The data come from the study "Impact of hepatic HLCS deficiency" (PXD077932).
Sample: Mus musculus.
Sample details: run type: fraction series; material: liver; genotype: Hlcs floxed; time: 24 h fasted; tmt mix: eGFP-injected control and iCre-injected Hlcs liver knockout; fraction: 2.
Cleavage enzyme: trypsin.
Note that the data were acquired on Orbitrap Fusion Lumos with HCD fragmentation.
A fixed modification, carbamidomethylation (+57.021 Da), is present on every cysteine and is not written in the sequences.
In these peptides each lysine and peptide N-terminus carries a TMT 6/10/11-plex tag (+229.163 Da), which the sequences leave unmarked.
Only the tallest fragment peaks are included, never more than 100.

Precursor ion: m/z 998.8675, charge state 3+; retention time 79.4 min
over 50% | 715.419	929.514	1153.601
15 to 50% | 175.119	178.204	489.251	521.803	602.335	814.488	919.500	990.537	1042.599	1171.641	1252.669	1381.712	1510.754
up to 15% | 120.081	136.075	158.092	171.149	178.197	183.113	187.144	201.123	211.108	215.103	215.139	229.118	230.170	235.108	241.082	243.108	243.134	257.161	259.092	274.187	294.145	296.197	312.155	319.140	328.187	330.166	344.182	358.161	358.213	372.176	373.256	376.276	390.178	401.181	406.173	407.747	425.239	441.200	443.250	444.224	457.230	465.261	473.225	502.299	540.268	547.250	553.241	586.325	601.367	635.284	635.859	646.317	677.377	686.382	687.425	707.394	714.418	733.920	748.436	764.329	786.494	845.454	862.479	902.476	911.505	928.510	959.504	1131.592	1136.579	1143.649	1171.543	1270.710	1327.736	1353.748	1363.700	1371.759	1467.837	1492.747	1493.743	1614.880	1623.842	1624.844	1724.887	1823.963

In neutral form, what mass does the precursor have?
2993.581 Da. Working: subtract the proton mass 1.00728 from the m/z, then multiply by 3.

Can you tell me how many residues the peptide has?
The peptide is 25 residues long.

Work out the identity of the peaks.
175.119 is y1, 274.187 is y2, 373.256 is y3, 502.299 is y4, 601.367 is y5, 748.436 is y6, 862.479 is y7, 919.500 is y8, 990.537 is y9, 1153.601 is y10, 1252.669 is y11, 1381.712 is y12, 1510.754 is y13, 1623.842 is y14, 1724.887 is y15, 1823.963 is y16, 489.251 is b3, 602.335 is b4, 715.419 is b5, 814.488 is b6, 929.514 is b7, 1042.599 is b8, 1171.641 is b9, 1270.710 is b10, 1371.759 is b11, 158.092 is y1-NH3, 257.161 is y2-NH3, 845.454 is y7-NH3, 902.476 is y8-NH3, 1136.579 is y10-NH3, 1363.700 is y12-H2O, 1492.747 is y13-H2O, 1131.592 is y20-H2O 2+, 911.505 is b7-H2O, 1353.748 is b11-H2O, 687.425 is a5, 786.494 is a6, 1143.649 is a9, 183.113 is internal VT-H2O, 187.144 is internal TL-CO, 201.123 is internal VT, 215.103 is internal VD, 215.139 is internal TL, 229.118 is internal DI, 235.108 is internal YA, 241.082 is internal EE-H2O, 243.108 is internal AGN, 243.134 is internal LE, 259.092 is internal EE, 312.155 is internal EVT-H2O, 319.140 is internal GNF, 328.187 is internal IVD, 330.166 is internal EVT, 344.182 is internal TLE, 358.161 is internal DLE, 372.176 is internal LEE, 390.178 is internal AGNF, 406.173 is internal YAGN, 443.250 is internal LEVT, 457.230 is internal VDLE, 473.225 is internal TLEE, 120.081 is F immonium, 136.075 is Y immonium, 230.170 is cleaved tag, 1493.743 is y13-H2O isotope, 1624.844 is y14 isotope

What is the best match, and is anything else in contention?
GSDIIVDLEVTLEEVYAGNFVEVVR
Match confidence: almost certain

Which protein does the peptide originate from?
DnaJ homolog subfamily B member 11 (Dnajb11, Q99KV1), residues 131 to 155.

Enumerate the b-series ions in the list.
b3, b4, b5, b6, b7, b8, b9, b10 and b11.

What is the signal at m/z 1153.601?
That's y10 at m/z 1153.601, in other words the last 10 residues (YAGNFVEVVR), charge 1+.

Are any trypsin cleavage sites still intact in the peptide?
None were missed.